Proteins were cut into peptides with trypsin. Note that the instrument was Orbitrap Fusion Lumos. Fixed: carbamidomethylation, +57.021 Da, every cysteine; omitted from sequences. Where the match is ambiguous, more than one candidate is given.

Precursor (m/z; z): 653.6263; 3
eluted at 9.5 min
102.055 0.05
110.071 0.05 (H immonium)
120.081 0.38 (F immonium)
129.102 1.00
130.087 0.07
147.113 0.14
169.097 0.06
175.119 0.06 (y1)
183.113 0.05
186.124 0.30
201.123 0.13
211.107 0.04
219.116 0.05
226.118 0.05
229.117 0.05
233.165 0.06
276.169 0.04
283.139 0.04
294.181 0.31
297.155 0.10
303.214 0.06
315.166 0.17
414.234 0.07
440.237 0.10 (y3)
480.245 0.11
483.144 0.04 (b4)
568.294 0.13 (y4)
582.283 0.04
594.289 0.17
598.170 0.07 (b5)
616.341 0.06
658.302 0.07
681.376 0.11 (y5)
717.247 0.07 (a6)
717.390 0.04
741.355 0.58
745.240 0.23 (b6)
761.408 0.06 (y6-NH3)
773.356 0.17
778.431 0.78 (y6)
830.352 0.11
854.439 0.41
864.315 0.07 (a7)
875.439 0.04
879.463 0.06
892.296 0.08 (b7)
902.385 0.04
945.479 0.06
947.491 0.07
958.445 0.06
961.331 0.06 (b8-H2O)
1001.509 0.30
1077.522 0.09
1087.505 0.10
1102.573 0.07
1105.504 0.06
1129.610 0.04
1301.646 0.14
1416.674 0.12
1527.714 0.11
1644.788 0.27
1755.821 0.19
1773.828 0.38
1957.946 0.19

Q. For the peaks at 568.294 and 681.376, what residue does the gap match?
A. The spacing comes out at 113.082. That corresponds to leucine or isoleucine (L/I), residue mass 113.084.

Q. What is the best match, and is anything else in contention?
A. DDHDDFFSTTPLQHQR
How sure: almost certain
Probable second peptide in the scan: GKEVEDGDKFIFNGEFK [z=3] - y1 147.113 | b2 186.124 | y2 294.181 | b3 315.166 | b4 414.234 | y4 480.245 | y5 594.289 | b6 658.302 | y6 741.355 | b8 830.352 | y7 854.439 | b9 958.445 | y8 1001.509 | y11 1301.646 | y12 1416.674 | y14 1644.788 | y15 1773.828